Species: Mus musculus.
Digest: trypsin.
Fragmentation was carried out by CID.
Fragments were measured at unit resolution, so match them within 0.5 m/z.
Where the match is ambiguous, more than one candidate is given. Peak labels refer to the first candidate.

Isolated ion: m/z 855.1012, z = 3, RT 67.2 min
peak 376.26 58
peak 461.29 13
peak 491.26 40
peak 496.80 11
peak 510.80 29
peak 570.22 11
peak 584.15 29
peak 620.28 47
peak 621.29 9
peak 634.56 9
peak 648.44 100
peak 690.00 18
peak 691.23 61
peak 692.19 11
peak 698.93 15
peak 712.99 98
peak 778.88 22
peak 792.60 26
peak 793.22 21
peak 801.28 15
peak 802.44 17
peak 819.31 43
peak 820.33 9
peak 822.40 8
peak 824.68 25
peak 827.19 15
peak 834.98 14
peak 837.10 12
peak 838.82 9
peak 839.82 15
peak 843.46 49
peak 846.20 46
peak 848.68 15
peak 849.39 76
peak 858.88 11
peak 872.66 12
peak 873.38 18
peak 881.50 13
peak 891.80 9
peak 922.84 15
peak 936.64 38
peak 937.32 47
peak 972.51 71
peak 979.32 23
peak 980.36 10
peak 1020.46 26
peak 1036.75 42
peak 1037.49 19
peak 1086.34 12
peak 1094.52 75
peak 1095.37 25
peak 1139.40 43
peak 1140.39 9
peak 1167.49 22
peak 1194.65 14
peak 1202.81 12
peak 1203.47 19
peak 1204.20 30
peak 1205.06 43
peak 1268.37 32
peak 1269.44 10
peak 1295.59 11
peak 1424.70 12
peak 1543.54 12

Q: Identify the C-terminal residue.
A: It is lysine (K).

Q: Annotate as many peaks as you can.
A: 376.26 is y1, 461.29 is b4^2+, 491.26 is y2, 510.80 is b5^2+, 570.22 is y7^2+, 584.15 is b6^2+, 620.28 is y3, 621.29 is y3 isotope, 634.56 is y8^2+, 648.44 is b7^2+, 691.23 is y4, 692.19 is y4 isotope, 698.93 is y9^2+, 712.99 is b8^2+, 793.22 is b9^2+, 801.28 is y5-18, 819.31 is y5, 820.33 is y5 isotope, 849.39 is precursor-18^3+, 873.38 is b10^2+, 937.32 is b11^2+, 972.51 is b12^2+, 979.32 is y6, 980.36 is y6 isotope, 1020.46 is b5, 1036.75 is b13^2+, 1094.52 is b14^2+, 1139.40 is y7, 1140.39 is y7 isotope, 1167.49 is b6, 1268.37 is y8, 1269.44 is y8 isotope, 1295.59 is b7, 1424.70 is b8, 1543.54 is y10

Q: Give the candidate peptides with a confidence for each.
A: [TMT6plex]-K[TMT6plex]YNGVFQEC[Carbamidomethyl]C[Carbamidomethyl]QAEDK[TMT6plex]
Estimated probability: 99%
Also possible: none in contention

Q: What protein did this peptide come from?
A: Albumin (ALB, P02769, Bos taurus), residues 183 to 197.